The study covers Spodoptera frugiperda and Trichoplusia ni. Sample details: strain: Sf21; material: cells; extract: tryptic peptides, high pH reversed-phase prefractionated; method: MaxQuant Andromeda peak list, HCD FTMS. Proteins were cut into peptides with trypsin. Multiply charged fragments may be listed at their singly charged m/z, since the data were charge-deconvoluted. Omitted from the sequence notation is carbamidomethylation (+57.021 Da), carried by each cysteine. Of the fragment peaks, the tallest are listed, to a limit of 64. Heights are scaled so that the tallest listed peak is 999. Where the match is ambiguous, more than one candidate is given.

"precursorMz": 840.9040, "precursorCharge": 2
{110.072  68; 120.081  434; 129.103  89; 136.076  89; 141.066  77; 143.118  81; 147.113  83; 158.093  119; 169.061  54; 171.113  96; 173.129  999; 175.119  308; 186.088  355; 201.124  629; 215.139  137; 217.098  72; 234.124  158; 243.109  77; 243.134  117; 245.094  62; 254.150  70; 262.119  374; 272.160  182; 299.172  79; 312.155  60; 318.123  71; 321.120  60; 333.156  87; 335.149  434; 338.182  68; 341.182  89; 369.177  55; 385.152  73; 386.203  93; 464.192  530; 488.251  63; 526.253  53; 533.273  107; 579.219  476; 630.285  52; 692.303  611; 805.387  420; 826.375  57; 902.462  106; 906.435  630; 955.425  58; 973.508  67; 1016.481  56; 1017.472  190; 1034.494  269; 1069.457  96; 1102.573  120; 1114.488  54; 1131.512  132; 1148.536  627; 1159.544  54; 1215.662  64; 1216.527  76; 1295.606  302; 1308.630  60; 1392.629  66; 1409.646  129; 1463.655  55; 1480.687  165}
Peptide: SIANFNQTIIDECR
Posterior probability: 99%
Modifications: only the fixed ones | Theoretical neutral mass: 1679.7937 Da | Mass error: -0.2 ppm | Matched intensity: 81% | Bonds covered: 12 of 13 | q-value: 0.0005 | Protein match: Conserved oligomeric Golgi complex subunit 1 (LOC118274151, A0A9R0EAL7) | Specificity: one end was not made by the enzyme | Residues whose order the peaks leave open: S1-I2
Assigned peaks:
- imm F, 120.08
- y1-NH3, 158.09
- a2, 173.13
- y1, 175.12
- int AN, 186.09
- b2, 201.12
- int TI, 215.14
- int NF-CO, 234.12
- int NQ, 243.11
- b3-H2O, 254.15
- int NF, 262.12
- b3, 272.16
- int IAN, 299.17
- y2-NH3, 318.12
- int ANF, 333.16
- y2, 335.15
- b4-NH3, 369.18
- b4, 386.20
- y3, 464.19
- b5, 533.27
- y4, 579.22
- b6-NH3, 630.29
- y5, 692.30
- y6, 805.39
- y7, 906.44
- y8-H2O, 1016.48
- y8-NH3, 1017.47
- y8, 1034.49
- y9-NH3, 1131.51
- y9, 1148.54
- y10, 1295.61
- y11-NH3, 1392.63
- y11, 1409.65
- y12-NH3, 1463.66
- y12, 1480.69